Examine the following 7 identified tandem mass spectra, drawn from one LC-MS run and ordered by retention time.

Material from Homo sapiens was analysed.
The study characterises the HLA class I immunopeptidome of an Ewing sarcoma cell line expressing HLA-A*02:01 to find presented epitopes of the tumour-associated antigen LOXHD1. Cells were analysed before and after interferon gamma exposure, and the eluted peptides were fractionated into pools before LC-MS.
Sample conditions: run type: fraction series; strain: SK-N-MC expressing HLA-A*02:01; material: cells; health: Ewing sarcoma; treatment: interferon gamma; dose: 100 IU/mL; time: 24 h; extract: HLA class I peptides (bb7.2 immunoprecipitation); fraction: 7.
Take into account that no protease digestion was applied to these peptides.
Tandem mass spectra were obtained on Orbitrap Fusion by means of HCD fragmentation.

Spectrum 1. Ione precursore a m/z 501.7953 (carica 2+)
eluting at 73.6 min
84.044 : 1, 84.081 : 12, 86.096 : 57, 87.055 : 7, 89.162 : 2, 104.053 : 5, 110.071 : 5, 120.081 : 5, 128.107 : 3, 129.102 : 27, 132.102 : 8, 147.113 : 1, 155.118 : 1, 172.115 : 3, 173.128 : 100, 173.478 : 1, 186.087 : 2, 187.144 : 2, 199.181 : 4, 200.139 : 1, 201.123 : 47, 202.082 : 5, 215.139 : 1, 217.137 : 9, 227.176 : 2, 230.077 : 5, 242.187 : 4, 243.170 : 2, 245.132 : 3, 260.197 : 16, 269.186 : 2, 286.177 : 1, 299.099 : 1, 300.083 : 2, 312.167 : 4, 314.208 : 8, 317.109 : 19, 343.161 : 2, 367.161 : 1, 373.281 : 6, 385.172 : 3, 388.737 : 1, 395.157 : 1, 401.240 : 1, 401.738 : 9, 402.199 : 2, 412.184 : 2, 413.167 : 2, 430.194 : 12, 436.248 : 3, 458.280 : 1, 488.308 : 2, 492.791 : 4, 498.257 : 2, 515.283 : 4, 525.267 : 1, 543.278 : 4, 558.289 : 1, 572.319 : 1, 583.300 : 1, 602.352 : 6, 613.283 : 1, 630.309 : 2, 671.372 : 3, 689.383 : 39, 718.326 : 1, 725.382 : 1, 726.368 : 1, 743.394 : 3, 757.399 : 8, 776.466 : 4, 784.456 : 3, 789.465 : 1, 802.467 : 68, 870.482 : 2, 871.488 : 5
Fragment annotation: {"y1": 132.10, "y2": 260.20, "y3": 373.28, "y4": 488.31, "y5": 602.35, "y6": 689.38, "y7": 802.47, "y7++": 401.74, "y8++": 458.28, "b2": 201.12, "b3": 314.21, "b4": 401.24, "b5": 515.28, "b6": 630.31, "b7": 743.39, "b8": 871.49, "b8++": 436.25, "y2-H2O": 242.19, "y2-NH3": 243.17, "y6-H2O": 671.37, "y7-H2O": 784.46, "b5-NH3": 498.26, "b6-NH3": 613.28, "b7-H2O": 725.38, "b7-NH3": 726.37, "a2": 173.13, "parent-H2O++": 492.79, "internal LL-CO": 199.18, "internal SN": 202.08, "internal LL": 227.18, "internal ND": 230.08, "internal SND-H2O": 299.10, "internal SND": 317.11, "internal NDL": 343.16, "internal LSND": 430.19, "Imm-K-NH3": 84.08, "Imm-L/I": 86.10, "Imm-N": 87.06}
What it could be:
#1 SLLSNDLKL, 99%
Mass error: +0.3 ppm | Share of listed intensity explained: 80% | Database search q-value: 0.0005 | Neutral mass: 1001.576 Da

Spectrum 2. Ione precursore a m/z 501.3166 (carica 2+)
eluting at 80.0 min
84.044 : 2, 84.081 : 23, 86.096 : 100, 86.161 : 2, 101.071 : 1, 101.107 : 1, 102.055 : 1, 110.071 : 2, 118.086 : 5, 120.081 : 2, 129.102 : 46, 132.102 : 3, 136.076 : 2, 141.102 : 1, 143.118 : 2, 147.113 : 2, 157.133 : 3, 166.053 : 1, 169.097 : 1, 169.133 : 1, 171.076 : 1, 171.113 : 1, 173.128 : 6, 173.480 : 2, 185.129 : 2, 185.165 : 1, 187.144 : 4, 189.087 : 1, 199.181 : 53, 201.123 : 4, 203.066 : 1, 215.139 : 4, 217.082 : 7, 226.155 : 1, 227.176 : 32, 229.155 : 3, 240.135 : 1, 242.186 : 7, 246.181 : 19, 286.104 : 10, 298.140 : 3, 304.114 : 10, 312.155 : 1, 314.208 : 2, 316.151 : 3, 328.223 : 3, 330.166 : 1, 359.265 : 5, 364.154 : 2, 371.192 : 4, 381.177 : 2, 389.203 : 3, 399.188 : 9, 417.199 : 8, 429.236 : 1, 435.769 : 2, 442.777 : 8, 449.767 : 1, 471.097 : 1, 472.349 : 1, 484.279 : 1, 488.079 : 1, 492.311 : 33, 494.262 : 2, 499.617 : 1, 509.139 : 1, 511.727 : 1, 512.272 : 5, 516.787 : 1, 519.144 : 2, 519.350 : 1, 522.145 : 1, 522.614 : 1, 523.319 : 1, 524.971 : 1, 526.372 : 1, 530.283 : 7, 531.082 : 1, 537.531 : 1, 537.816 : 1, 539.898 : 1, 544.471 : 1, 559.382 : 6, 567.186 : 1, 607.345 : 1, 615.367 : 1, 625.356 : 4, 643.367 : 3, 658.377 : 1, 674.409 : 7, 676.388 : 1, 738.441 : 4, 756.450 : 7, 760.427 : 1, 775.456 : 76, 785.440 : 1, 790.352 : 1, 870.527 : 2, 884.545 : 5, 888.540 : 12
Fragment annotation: {"y1": 118.09, "y2": 246.18, "y3": 359.27, "y4": 472.35, "y5": 559.38, "y6": 674.41, "y7": 775.46, "y8": 888.54, "b2": 227.18, "b3": 328.22, "b5": 530.28, "b6": 643.37, "b7": 756.45, "b8": 884.55, "b8++": 442.78, "y2-NH3": 229.16, "y8-H2O": 870.53, "y8-H2O++": 435.77, "b5-H2O": 512.27, "b6-H2O": 625.36, "b7-H2O": 738.44, "a2": 199.18, "parent-H2O++": 492.31, "internal SL-CO": 173.13, "internal LT-CO": 187.14, "internal TD-CO": 189.09, "internal SL": 201.12, "internal DS": 203.07, "internal LT": 215.14, "internal TD": 217.08, "internal LK": 242.19, "internal TDS-H2O": 286.10, "internal DSL-H2O": 298.14, "internal TDS": 304.11, "internal LTD-H2O": 312.16, "internal SLL": 314.21, "internal DSL": 316.15, "internal LTD": 330.17, "internal LTDS": 417.20, "internal DSLL": 429.24, "Imm-K-NH3": 84.08, "Imm-L/I": 86.10, "Imm-K": 101.11}
What it could be:
#1 LLTDSLLKV, 99%
Mass error: +1.8 ppm | Share of listed intensity explained: 78% | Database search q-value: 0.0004 | Organism: Homo sapiens | Neutral mass: 1000.619 Da

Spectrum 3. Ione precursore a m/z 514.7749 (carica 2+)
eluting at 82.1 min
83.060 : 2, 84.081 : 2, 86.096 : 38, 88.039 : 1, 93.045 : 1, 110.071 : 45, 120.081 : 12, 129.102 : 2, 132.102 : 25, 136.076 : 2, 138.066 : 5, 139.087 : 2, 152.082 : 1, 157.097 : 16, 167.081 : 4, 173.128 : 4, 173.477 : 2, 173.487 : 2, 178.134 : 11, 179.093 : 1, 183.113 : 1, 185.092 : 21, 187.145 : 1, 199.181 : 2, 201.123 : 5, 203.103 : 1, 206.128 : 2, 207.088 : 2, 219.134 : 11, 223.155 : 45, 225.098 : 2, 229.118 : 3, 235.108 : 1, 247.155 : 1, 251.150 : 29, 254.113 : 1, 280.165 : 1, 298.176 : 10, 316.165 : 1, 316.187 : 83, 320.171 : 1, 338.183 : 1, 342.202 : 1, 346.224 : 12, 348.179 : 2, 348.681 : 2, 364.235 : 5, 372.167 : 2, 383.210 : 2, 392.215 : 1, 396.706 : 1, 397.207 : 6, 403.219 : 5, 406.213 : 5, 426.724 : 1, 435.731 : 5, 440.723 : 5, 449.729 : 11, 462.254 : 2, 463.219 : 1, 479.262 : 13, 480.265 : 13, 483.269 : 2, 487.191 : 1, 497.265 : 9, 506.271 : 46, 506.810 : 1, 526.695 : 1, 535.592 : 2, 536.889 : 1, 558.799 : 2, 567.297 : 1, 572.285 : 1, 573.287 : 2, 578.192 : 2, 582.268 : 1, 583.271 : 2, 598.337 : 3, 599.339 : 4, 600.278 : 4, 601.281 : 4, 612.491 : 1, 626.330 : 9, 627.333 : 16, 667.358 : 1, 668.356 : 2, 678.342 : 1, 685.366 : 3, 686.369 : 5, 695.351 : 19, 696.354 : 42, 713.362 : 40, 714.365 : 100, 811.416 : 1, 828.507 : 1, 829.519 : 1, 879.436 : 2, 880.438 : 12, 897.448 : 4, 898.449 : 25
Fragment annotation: {"y1": 132.10, "y2": 219.13, "y3": 316.19, "y4": 403.22, "b2": 251.15, "b3": 364.24, "b4": 479.26, "b5": 626.33, "b6": 713.36, "b8": 897.45, "y2-H2O": 201.12, "y3-H2O": 298.18, "b3-H2O": 346.22, "b6-H2O": 695.35, "b6-H2O++": 348.18, "b7-H2O++": 396.71, "b8-H2O": 879.44, "a2": 223.16, "a5": 598.34, "a6": 685.37, "internal SP-CO": 157.10, "internal SP-H2O": 167.08, "internal SP": 185.09, "internal LD": 229.12, "internal FS": 235.11, "internal ILD": 342.20, "internal LDFS": 463.22, "Imm-L/I": 86.10, "Imm-D": 88.04, "Imm-H": 110.07, "Imm-F": 120.08}
What it could be:
#1 HILDFSPSL, 99%
Mass error: +1.4 ppm | Share of listed intensity explained: 54% | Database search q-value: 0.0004 | Organism: Homo sapiens | Neutral mass: 1027.535 Da

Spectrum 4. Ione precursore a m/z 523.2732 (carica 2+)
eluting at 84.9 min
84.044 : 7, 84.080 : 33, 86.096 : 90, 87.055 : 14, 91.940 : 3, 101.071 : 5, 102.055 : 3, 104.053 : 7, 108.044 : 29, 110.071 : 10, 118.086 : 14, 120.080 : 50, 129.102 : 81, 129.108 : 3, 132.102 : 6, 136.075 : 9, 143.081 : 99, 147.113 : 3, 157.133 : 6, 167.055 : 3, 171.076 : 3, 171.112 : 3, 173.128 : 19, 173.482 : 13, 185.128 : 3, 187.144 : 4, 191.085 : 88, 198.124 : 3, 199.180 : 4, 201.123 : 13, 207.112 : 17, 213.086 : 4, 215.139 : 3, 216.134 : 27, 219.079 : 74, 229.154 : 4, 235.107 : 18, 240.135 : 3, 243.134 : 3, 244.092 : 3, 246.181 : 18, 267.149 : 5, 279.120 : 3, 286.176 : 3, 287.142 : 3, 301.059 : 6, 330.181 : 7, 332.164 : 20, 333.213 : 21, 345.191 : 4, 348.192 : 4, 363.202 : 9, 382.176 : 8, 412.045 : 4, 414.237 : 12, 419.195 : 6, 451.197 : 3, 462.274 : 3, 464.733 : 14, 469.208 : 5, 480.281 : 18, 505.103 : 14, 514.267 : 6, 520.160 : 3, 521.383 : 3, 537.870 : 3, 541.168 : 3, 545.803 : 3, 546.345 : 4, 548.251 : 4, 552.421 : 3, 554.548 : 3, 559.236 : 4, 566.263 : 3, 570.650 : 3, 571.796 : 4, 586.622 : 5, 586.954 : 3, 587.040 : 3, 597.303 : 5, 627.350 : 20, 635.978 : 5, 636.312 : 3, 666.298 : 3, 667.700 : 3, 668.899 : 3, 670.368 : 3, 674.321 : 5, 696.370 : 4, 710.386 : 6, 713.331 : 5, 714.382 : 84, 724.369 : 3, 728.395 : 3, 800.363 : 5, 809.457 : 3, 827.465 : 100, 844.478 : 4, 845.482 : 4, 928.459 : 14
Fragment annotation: {"y1": 118.09, "y2": 246.18, "y3": 333.21, "y4": 480.28, "y5": 627.35, "y6": 714.38, "y7": 827.47, "y7++": 414.24, "b2": 219.08, "b3": 332.16, "b4": 419.20, "b5": 566.26, "b6": 713.33, "b7": 800.36, "b8": 928.46, "b8++": 464.73, "y2-NH3": 229.15, "y4-H2O": 462.27, "y6-H2O": 696.37, "y7-H2O": 809.46, "b5-H2O": 548.25, "a2": 191.09, "parent-H2O++": 514.27, "internal IS-CO": 173.13, "internal SK-H2O": 198.12, "internal IS": 201.12, "internal SF-CO": 207.11, "internal SK": 216.13, "internal SF": 235.11, "internal ISF-H2O": 330.18, "internal FSK-H2O": 345.19, "internal ISF": 348.19, "internal FSK": 363.20, "internal SFF": 382.18, "internal SFFS": 469.21, "Imm-K-NH3": 84.08, "Imm-L/I": 86.10, "Imm-M": 104.05, "Imm-F": 120.08}
What it could be:
#1 SMISFFSKV, 99%
Mass error: +0.4 ppm | Share of listed intensity explained: 65% | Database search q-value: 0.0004 | Organism: Homo sapiens | Neutral mass: 1044.532 Da

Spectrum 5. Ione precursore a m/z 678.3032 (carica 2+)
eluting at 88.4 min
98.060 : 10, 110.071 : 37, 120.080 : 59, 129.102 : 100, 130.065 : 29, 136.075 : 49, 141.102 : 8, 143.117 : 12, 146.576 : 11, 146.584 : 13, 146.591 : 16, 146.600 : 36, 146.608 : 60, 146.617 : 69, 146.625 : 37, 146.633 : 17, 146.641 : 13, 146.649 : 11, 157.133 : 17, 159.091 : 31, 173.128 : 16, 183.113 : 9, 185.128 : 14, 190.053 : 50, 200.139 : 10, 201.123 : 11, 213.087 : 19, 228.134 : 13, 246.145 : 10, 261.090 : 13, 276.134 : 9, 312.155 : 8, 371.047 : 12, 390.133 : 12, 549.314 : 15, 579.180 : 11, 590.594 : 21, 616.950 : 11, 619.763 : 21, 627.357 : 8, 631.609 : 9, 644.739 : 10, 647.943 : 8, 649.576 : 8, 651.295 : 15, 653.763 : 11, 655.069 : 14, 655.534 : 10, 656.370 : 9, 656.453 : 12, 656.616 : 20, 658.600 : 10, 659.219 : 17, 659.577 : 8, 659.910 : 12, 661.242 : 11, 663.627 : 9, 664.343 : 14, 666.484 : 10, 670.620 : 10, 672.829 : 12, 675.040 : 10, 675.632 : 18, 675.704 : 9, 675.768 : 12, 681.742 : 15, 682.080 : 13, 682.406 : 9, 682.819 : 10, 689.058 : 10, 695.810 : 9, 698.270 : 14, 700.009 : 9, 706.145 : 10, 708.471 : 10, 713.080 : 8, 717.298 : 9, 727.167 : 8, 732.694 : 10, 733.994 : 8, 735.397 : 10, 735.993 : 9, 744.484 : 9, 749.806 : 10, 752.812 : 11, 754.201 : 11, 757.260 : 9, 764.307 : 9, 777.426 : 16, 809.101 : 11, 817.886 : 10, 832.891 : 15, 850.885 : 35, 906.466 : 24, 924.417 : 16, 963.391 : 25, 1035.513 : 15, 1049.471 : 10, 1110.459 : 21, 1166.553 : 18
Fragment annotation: {"y2": 246.15, "y4": 549.31, "y5": 664.34, "y6": 777.43, "y7": 906.47, "y8": 1035.51, "y9": 1166.55, "b1": 190.05, "b4": 579.18, "b7": 963.39, "b8": 1110.46, "b9++": 619.76, "y2-H2O": 228.13, "Imm-F": 120.08}
What it could be:
#1 [+42.0106]-M[+15.9949]MEEIDRFQV, 99%
Mass error: +1.6 ppm | Share of listed intensity explained: 19% | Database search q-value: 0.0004 | Organism: Homo sapiens | Neutral mass: 1354.592 Da

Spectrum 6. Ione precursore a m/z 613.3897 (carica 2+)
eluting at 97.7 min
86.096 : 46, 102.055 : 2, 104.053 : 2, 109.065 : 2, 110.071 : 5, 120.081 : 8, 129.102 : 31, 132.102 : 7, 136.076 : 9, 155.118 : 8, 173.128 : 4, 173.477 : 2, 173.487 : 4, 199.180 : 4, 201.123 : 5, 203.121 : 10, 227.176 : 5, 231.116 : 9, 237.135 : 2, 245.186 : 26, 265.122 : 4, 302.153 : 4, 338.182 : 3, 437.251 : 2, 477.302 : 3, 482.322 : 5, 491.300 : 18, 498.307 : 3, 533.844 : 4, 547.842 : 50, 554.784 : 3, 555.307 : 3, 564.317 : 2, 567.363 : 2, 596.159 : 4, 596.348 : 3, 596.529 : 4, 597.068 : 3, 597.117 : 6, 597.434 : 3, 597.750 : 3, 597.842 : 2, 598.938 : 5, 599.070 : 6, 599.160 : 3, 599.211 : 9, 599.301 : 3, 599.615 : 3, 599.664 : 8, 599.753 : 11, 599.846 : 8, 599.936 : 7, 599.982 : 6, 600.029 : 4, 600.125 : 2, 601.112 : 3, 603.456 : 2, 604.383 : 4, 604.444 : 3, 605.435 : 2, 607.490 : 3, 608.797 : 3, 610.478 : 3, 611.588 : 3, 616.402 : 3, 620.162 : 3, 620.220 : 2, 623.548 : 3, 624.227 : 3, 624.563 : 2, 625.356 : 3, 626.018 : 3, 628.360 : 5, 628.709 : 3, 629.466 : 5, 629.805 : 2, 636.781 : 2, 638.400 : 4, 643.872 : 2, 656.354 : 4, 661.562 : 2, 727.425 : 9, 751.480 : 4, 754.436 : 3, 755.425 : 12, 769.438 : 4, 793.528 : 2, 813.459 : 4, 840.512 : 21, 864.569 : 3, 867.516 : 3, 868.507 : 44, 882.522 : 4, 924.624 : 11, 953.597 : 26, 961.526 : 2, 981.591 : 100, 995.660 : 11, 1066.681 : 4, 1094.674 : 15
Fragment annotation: {"y1": 132.10, "y2": 245.19, "y8": 924.62, "y9": 995.66, "b2": 231.12, "b3": 302.15, "b5": 555.31, "b6": 656.35, "b7": 755.43, "b8": 868.51, "b9": 981.59, "b9++": 491.30, "b10": 1094.67, "b10++": 547.84, "y2-H2O": 227.18, "a2": 203.12, "a6": 628.36, "a7": 727.43, "a8": 840.51, "a9": 953.60, "a10": 1066.68, "parent-H2O++": 604.38, "internal TV-CO": 173.13, "internal TV": 201.12, "internal PRTVL": 567.36, "Imm-L/I": 86.10, "Imm-M": 104.05}
What it could be:
#1 VMAPRTVLLLL, 99%
Mass error: +1.7 ppm | Share of listed intensity explained: 60% | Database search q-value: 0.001 | Organism: Homo sapiens | Neutral mass: 1224.765 Da

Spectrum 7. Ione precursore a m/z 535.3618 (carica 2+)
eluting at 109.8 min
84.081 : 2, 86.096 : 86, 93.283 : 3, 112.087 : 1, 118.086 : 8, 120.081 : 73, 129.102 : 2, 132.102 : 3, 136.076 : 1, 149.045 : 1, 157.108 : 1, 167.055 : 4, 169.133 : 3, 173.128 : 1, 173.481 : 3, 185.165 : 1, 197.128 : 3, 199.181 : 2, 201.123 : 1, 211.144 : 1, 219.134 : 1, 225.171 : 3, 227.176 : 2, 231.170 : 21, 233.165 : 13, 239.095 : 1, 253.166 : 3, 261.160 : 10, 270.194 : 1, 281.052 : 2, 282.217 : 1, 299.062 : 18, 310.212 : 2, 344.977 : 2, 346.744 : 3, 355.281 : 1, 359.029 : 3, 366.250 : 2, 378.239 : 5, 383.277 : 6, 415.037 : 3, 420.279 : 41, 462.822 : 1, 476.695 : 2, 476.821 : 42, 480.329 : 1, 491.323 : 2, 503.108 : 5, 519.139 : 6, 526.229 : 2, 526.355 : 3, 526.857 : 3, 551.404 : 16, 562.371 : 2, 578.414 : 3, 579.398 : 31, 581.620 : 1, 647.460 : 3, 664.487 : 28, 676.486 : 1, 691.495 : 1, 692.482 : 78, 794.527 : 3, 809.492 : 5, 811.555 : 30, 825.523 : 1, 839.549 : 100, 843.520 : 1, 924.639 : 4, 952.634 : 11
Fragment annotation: {"y1": 118.09, "y2": 231.17, "y3": 378.24, "y4": 491.32, "b2": 270.19, "b3": 383.28, "b4": 480.33, "b5": 579.40, "b6": 692.48, "b6++": 346.74, "b7": 839.55, "b7++": 420.28, "b8": 952.63, "b8++": 476.82, "b2-NH3": 253.17, "b3-NH3": 366.25, "b5-NH3": 562.37, "a3": 355.28, "a5": 551.40, "a6": 664.49, "a7": 811.56, "a8": 924.64, "parent-H2O++": 526.36, "internal PV-CO": 169.13, "internal PV": 197.13, "internal LL-CO": 199.18, "internal LP": 211.14, "internal LL": 227.18, "internal IF-CO": 233.17, "internal IF": 261.16, "internal LPV": 310.21, "Imm-L/I": 86.10, "Imm-R-NH3": 112.09, "Imm-F": 120.08, "parent-H2O++ isotope": 526.86}
What it could be:
#1 RLLPVIFLV, 99%
Mass error: +2.9 ppm | Share of listed intensity explained: 87% | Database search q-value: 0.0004 | Organism: Homo sapiens | Neutral mass: 1068.709 Da